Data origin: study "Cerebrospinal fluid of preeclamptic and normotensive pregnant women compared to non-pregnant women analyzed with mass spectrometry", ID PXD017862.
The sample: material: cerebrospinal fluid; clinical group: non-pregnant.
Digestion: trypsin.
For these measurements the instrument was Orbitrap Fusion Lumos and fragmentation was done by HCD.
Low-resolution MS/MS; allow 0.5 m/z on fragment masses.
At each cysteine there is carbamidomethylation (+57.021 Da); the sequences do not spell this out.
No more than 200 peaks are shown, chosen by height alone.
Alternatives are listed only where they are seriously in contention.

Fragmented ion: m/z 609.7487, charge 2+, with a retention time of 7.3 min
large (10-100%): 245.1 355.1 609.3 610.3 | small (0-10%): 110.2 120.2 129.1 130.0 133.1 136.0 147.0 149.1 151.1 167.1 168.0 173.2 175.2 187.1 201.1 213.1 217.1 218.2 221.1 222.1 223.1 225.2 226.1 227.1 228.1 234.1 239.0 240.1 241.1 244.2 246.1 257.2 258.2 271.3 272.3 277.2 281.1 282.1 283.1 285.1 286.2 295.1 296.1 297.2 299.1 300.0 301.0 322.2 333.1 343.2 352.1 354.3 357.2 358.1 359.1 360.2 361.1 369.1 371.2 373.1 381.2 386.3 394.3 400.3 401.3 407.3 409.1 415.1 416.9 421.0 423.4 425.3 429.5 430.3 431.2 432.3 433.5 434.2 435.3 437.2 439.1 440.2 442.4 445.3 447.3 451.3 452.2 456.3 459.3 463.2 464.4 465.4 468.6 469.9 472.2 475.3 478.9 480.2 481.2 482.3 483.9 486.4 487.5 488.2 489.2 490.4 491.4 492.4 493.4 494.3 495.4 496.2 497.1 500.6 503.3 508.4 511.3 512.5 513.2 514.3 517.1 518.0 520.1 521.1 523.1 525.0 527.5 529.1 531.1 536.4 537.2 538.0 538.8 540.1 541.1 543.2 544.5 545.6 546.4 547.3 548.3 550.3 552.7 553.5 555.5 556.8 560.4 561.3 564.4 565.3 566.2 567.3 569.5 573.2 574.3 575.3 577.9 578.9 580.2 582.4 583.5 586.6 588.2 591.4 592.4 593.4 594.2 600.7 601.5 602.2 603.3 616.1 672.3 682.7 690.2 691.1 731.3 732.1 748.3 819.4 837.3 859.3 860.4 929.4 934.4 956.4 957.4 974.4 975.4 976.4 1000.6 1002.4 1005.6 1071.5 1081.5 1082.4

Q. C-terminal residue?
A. Glutamate, written E.

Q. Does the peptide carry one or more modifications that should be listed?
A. No, none.

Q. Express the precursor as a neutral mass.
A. 1217.483 Da, calculated as (m/z − 1.00728) × 2.

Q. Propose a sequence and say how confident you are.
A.
#1 HFSDEDKDPE 99%

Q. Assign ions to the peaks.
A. y2 at 245.1, y3 at 360.2, y4 at 488.2, y5 at 603.3, y8 at 934.4, b2 at 285.1, b6 at 731.3, b7 at 859.3, b8 at 974.4, b9++ at 536.4, y2-H2O at 227.1, b8-H2O at 956.4, a2 at 257.2, precursor-H2O++ at 600.7, F immonium at 120.2, y4 M+1 at 489.2, b6 M+1 at 732.1, b7 M+1 at 860.4, b8-H2O M+1 at 957.4, b8 M+1 at 975.4